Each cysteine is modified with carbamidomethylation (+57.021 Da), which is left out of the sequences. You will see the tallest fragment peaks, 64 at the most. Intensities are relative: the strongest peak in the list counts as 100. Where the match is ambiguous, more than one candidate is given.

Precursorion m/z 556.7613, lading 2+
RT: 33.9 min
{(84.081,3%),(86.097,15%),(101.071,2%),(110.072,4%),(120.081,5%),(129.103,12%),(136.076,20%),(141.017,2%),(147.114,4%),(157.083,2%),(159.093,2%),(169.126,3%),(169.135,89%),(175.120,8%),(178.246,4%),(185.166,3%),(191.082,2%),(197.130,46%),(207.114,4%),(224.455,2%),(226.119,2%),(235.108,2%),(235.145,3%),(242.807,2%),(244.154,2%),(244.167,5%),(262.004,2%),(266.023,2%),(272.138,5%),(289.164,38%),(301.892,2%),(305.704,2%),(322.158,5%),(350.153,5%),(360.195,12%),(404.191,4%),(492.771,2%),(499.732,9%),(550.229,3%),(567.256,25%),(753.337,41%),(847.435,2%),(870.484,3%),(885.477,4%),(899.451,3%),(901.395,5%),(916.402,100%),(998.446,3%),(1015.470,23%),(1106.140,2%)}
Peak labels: 175.120 [y1] | 289.164 [y2] | 404.191 [y3] | 567.256 [y4] | 753.337 [y5] | 916.402 [y6] | 1015.470 [y7] | 197.130 [b2] | 360.195 [b3] | 272.138 [y2-NH3] | 550.229 [y4-NH3] | 998.446 [y7-NH3] | 169.135 [a2] | 322.158 [YW-CO internal] | 350.153 [YW internal] | 136.076 [imm(Y)] | 159.093 [imm(W)]
Proposed sequence: PVYWYDNR
Confidence: 99%
Molecular formula: C53H69N13O14
Calculated mass: 1111.5087 Da
Matched intensity: 79%
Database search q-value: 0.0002

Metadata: Taxon: Prevotella intermedia ATCC 25611 = DSM 20706. Experimental condition: strain: ATCC 25611. The peptides result from digestion with trypsin. Analysis was carried out on Orbitrap Fusion Lumos.